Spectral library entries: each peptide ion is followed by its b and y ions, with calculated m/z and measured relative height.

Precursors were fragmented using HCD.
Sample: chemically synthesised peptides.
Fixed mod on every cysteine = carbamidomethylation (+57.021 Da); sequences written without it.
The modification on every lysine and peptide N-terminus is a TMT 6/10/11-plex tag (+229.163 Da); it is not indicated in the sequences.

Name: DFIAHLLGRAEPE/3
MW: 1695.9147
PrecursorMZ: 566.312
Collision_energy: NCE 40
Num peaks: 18
148.060 3 y1
245.113 27 y2
345.197 28 b1
407.226 14 b5 2+
463.768 4 b6 2+
492.266 62 b2
520.311 1 b7 2+
601.294 1 y5
605.350 68 b3
626.872 2 b9 2+
658.315 17 y6
676.387 100 b4
726.912 1 b11 2+
771.400 44 y7
813.446 5 b5
884.484 31 y8
1021.543 6 y9
1092.580 2 y10

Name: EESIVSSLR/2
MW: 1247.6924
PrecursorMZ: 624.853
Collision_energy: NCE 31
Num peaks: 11
175.119 100 y1
359.213 33 b1
488.255 33 b2
575.287 17 b3
688.371 83 b4
761.452 50 y7
787.440 67 b5
874.472 33 b6
890.494 50 y8
961.504 50 b7
1074.588 33 b8

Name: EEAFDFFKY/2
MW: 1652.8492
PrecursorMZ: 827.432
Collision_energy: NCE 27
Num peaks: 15
359.213 15 b1
488.255 26 b2
539.339 15 y2
559.292 18 b3
686.407 13 y3
706.361 14 b4
736.895 73 b8 2+
821.388 100 b5
833.476 89 y4
948.503 19 y5
968.456 16 b6
1095.571 20 y6
1115.525 15 b7
1166.608 25 y7
1295.651 17 y8

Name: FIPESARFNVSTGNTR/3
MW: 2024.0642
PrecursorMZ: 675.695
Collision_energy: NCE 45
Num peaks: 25
175.119 70 y1
276.167 9 y2
377.239 100 b1
390.210 3 y3
447.231 11 y4
490.323 89 b2
515.798 4 b7 2+
548.279 12 y5
576.299 5 y10 2+
589.332 3 b8 2+
611.818 2 y11 2+
635.311 30 y6
646.353 17 b9 2+
655.334 11 y12 2+
695.888 2 b10 2+
716.418 21 b4
734.379 15 y7
739.404 2 b11 2+
768.382 11 y14 2+
803.450 12 b5
824.924 3 y15 2+
848.422 16 y8
874.487 7 b6
875.460 5 b14 2+
995.490 20 y9

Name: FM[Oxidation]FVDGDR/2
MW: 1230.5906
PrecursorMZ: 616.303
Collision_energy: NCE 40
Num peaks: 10
175.119 81 y1
290.146 2 y2
347.167 100 y3
377.239 24 b1
462.194 3 y4
524.274 5 b2
561.263 2 y5
671.342 3 b3
708.331 4 y6
885.438 2 b5

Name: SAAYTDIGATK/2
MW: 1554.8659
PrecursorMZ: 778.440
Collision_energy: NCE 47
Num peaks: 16
317.202 87 b1
376.276 33 y1
388.239 100 b2
459.276 86 b3
477.323 22 y2
548.361 9 y3
605.382 21 y4
622.340 27 b4
718.466 12 y5
723.387 9 b5
833.493 2 y6
838.414 51 b6
934.541 3 y7
951.498 2 b7
1008.520 5 b8
1079.557 1 b9

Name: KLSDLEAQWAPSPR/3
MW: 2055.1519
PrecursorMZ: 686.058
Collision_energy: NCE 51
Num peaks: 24
175.119 21 y1
272.172 18 y2
294.218 10 b1 2+
350.760 6 b2 2+
359.204 4 y3
394.276 8 b3 2+
421.219 1 y7 2+
451.789 100 b4 2+
456.257 20 y4
508.331 11 b5 2+
527.294 12 y5
572.853 23 b6 2+
587.428 13 b1
608.371 4 b7 2+
672.400 1 b8 2+
700.512 3 b2
713.373 5 y6
787.544 1 b3
841.432 2 y7
902.571 19 b4
912.469 4 y8
1015.655 3 b5
1144.698 4 b6
1154.595 1 y10